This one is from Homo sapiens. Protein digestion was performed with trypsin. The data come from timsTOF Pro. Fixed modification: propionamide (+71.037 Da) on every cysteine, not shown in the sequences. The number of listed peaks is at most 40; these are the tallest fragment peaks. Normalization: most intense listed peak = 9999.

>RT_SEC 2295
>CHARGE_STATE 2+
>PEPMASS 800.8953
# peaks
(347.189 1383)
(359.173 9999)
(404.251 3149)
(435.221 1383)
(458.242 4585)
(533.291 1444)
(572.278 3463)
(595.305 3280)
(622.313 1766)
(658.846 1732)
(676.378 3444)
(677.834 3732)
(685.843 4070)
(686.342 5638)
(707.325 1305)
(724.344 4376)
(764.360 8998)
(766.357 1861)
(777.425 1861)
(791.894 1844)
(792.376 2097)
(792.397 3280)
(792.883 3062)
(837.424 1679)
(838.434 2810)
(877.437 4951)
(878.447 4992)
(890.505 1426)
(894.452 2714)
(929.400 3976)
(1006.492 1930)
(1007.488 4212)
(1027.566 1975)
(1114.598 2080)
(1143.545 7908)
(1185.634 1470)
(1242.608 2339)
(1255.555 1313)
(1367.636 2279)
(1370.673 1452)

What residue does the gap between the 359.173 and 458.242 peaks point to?
Subtraction gives 99.069, which matches the residue mass of valine (V) (99.068).

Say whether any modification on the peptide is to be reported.
No, none to report.

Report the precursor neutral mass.
That works out to 1599.776 Da: (m/z − 1.00728) × 2.

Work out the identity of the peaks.
404.251 (y4+), 533.291 (y5+), 764.360 (y7+), 877.437 (y8+), 1006.492 (y9+), 1143.545 (y10+), 572.278 (y10++), 1242.608 (y11+), 1370.673 (y12+), 685.843 (y12++), 359.173 (b3+), 458.242 (b4+), 595.305 (b5+), 724.344 (b6+), 837.424 (b7+), 894.452 (b8+), 1367.636 (b12+), 707.325 (b6-NH3+), 791.894 (parent-H2O++), 792.376 (parent-NH3++), 686.342 (y12++ M+1), 792.397 (parent-H2O++ M+1), 792.883 (parent-NH3++ M+1), 878.447 (y8+ M+1)

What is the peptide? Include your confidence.
MVQVHELGCEGISK (99%)